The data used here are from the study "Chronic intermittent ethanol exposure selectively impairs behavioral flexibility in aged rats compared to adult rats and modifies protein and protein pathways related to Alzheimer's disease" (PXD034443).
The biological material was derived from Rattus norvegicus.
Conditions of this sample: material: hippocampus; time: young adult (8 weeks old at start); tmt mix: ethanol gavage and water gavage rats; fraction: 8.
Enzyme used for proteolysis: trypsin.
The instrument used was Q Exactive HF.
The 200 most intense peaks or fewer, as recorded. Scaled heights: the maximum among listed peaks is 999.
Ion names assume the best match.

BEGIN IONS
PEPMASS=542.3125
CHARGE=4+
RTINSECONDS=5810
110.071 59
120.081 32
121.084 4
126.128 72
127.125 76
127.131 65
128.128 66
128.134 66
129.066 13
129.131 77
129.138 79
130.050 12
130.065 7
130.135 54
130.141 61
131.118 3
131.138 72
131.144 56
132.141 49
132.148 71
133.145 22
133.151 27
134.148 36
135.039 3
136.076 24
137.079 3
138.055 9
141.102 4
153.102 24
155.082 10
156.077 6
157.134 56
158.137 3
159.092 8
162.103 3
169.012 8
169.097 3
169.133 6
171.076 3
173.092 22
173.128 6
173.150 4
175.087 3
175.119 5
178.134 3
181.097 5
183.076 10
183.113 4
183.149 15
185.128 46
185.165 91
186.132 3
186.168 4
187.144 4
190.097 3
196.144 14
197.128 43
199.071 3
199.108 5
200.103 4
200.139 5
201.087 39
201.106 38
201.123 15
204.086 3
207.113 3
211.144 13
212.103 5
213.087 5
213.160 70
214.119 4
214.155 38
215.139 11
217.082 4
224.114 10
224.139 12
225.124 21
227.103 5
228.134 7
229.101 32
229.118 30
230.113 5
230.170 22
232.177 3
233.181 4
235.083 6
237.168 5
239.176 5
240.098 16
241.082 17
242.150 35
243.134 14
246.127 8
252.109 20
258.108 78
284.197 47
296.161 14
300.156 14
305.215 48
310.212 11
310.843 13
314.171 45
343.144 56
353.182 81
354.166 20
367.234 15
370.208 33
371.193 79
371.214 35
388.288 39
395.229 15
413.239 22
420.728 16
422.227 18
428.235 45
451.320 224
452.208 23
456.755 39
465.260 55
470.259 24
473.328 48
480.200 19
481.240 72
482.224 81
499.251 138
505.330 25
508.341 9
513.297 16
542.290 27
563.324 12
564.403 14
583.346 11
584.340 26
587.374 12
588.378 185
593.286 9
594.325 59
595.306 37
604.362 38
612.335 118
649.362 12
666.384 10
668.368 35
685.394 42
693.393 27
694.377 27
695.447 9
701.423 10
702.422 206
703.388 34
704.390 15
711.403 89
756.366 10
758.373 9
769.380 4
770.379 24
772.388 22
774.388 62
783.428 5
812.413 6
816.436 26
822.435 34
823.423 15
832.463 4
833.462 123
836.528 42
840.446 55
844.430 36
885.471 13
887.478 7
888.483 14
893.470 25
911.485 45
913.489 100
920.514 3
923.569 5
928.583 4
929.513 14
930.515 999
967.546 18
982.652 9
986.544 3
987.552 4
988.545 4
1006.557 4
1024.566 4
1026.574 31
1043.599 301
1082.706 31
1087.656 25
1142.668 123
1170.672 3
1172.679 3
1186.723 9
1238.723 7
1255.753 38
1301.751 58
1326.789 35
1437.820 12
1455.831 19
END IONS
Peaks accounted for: 451.320 (y1); 588.378 (y2); 702.422 (y3); 833.462 (y4); 930.515 (y5); 310.843 (y5³⁺); 1043.599 (y6); 1142.668 (y7); 1255.753 (y8); 1326.789 (y9); 1455.831 (y10); 242.150 (b2); 370.208 (b3); 499.251 (b4); 612.335 (b5); 711.403 (b6); 840.446 (b7); 911.485 (b8); 1024.566 (b9); 685.394 (y3-NH3); 816.436 (y4-NH3); 913.489 (y5-NH3); 1026.574 (y6-NH3); 563.324 (y7-NH3²⁺); 1238.723 (y8-NH3); 1437.820 (y10-H2O); 224.139 (b2-H2O); 225.124 (b2-NH3); 353.182 (b3-NH3); 481.240 (b4-H2O); 482.224 (b4-NH3); 594.325 (b5-H2O); 595.306 (b5-NH3); 693.393 (b6-H2O); 694.377 (b6-NH3); 822.435 (b7-H2O); 823.423 (b7-NH3); 893.470 (b8-H2O); 1006.557 (b9-H2O); 214.155 (a2); 584.340 (a5); 157.134 (AI-CO internal); 173.092 (EA-CO internal); 183.076 (EA-H2O internal); 183.149 (LP-CO internal); 185.128 (AI internal); 185.165 (LV-CO internal); 201.087 (EA internal); 201.106 (PM-CO internal); 201.123 (VE-CO internal); 211.144 (LP internal); 213.160 (LV internal); 215.139 (EL-CO internal); 224.114 (NH-CO internal); 229.101 (PM internal); 229.118 (VE internal); 230.113 (QE-CO internal); 240.098 (QE-H2O internal); 243.134 (EL internal); 252.109 (NH internal); 258.108 (QE internal); 284.197 (AIV internal); 296.161 (EAI-H2O internal); 300.156 (VEA internal); 310.212 (VLP internal); 314.171 (EAI internal); 343.144 (PMN internal); 371.193 (IQE internal); 413.239 (LVEA internal); 470.259 (QELV internal); 480.200 (PMNH internal); 110.071 (H immonium); 305.215 (cleaved tag); 126.128 (tag reporter); 127.125 (tag reporter); 127.131 (tag reporter); 128.128 (tag reporter); 128.134 (tag reporter); 129.131 (tag reporter); 129.138 (tag reporter); 130.135 (tag reporter); 130.141 (tag reporter); 131.138 (tag reporter); 131.144 (tag reporter); 132.141 (tag reporter); 132.148 (tag reporter); 133.145 (tag reporter); 133.151 (tag reporter); 134.148 (tag reporter); 158.137 (AI-CO internal iso1); 186.132 (AI internal iso1); 186.168 (LV-CO internal iso1)
Best hit: QIQELVEAIVLPMNHK[+304.2071] (very strong)
PTMs: a TMTpro tag on K16 | Precursor mass error: +0.3 ppm | Matched intensity: 79% | Bonds covered: 14 of 15 | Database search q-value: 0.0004 | Source protein: 26S proteasome regulatory subunit 6A (Psmc3, Q63569) | Protein positions: 194-209 | Organism: Rattus norvegicus | Precursor neutral mass: 2165.221 Da